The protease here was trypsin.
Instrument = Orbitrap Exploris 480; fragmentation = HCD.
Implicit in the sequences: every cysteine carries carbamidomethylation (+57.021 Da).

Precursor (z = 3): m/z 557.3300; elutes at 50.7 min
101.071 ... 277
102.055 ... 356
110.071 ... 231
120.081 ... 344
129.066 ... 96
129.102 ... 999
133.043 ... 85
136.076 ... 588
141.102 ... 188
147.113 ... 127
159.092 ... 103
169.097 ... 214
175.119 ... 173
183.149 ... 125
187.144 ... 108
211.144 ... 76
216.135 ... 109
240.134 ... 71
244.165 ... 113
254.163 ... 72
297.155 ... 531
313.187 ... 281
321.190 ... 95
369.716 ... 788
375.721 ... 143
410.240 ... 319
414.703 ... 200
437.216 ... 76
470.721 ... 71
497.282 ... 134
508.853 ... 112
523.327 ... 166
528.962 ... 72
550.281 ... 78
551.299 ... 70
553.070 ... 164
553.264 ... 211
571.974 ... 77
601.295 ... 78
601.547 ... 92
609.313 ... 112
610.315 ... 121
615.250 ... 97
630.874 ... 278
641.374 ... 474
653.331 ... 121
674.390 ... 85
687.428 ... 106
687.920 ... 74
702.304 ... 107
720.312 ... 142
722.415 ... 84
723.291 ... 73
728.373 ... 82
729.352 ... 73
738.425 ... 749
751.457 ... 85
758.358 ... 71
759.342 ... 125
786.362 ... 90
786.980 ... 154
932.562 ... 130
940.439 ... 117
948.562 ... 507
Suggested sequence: PAQLPSKPLPPAQAVR (0.90)
Mods: none
Formula: C76H128N22O20
Monoisotopic mass: 1668.9675 Da
Error: +0.4 ppm
Backbone bonds with an ion: 7 of 15
Fragment ions: 369.716 -> y7²⁺ | 738.425 -> y7 | 297.155 -> b3 | 948.562 -> y9 | 641.374 -> y6 | 410.240 -> b4 | 313.187 -> int AQL | 630.874 -> y12²⁺ | 101.071 -> Imm-Q | 169.097 -> b2 | 141.102 -> a2 | 175.119 -> y1 | 523.327 -> int PSKPL | 932.562 -> b9 | 321.190 -> y6²⁺ | 722.415 -> b7